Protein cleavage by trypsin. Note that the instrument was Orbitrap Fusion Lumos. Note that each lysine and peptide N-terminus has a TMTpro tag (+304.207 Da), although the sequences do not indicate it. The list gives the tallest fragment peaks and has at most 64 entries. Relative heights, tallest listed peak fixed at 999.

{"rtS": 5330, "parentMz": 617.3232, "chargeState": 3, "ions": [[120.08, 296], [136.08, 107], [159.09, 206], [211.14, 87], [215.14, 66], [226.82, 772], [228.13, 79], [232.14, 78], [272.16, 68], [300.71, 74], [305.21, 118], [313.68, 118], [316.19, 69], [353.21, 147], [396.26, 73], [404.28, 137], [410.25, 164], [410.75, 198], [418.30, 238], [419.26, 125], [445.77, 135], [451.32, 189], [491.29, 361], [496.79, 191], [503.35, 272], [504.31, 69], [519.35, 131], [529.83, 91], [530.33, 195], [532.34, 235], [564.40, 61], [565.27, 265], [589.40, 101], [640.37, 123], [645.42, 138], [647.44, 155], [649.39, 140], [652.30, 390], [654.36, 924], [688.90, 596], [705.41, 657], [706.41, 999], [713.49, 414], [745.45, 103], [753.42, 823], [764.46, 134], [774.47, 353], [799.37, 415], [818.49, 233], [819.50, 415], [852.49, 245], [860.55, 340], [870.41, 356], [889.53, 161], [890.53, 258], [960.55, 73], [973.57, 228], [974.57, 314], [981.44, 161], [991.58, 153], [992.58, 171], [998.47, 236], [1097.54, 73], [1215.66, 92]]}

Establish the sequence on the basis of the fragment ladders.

With m/z 617.3232 and charge 3+, the precursor has a neutral mass of 1848.948 Da.

Starting from water plus a proton (19.018), the y series reads from the C-terminus:
y2 232.14: +213.12 = possibly G + R, or N + V
y ion 565.27: +333.13 = possibly F + W, or M(+15.99) + W
y ion 652.30: +87.03 = S
y ion 799.37: +147.07 = F
y ion 870.41: +71.04 = A
y ion 998.47: +128.06 = Q
y ion 1097.54: +99.07 = V
The whole peptide (MH+) lies 752.42 above the last y ion, matching a stretch of undetermined residues

b series | from N-terminus | start H+ (1.007):
b1 491.29: +490.28 = W with the terminal +304.21
b2 654.36: +163.07 = Y
b3 753.42: +99.06 = V
b4 852.49: +99.07 = V

Result: WYVVQAFS[333.13][213.12], incomplete where a mass is shown.

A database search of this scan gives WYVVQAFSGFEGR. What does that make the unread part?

Gap 333.13 -> GFE (333.132)
Gap 213.12 -> GR (213.123)
The peptide's calculated mass is 1848.948 Da.

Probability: 0.99
Peaks accounted for: 120.08 F immonium, 136.08 Y immonium, 159.09 W immonium, 232.14 y2, 305.21 cleaved tag, 491.29 b1, 565.27 y5, 652.30 y6, 654.36 b2, 753.42 b3, 799.37 y7, 852.49 b4, 870.41 y8, 981.44 y9-NH3, 998.47 y9, 1097.54 y10